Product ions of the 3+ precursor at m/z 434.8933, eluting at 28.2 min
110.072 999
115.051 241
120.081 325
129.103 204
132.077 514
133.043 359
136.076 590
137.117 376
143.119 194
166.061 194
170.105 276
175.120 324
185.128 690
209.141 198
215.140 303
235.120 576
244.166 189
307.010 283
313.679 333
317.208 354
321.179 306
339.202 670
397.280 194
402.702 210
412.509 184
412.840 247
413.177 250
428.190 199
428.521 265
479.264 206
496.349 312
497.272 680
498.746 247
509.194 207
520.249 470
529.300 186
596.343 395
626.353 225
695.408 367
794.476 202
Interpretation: NC[+57.0215]PHVVVGTPGR[+10.0083], 99%
Mods: carbamidomethylation on C2 and a heavy SILAC label on R12; Calculated monoisotopic mass: 1301.6538 Da; Precursor mass error: +3.3 ppm; Intensity explained: 37%; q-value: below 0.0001; From protein: ATP-dependent RNA helicase DDX39A (DDX39A, O00148); Neutral mass: 1301.658 Da; Residues whose order the peaks leave open: N1-H4, G8-T9, P10-G11
Explained peaks:
y(1) +R[+10.0083]: 185.128
y(3) +PG: 339.202
y(3)^2+: 170.105
y(5) +GT: 497.272
y(6) +V: 596.343
y(7) +V: 695.408
y(8) +V: 794.476
b(4): 509.194
y(5)-18: 479.264
imm H: 110.072
imm C(cam): 133.043

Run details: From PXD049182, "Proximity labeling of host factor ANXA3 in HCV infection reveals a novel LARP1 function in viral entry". Sample conditions: organism: Homo sapiens; hepatitis C virus; strain: Huh7.5; material: cell lysate streptavidin pull-down; extract: biotinylated proteins, streptavidin enrichment, in-gel trypsin digest. The proteins were cleaved with trypsin. MS instrument: Q Exactive | fragmentation: HCD.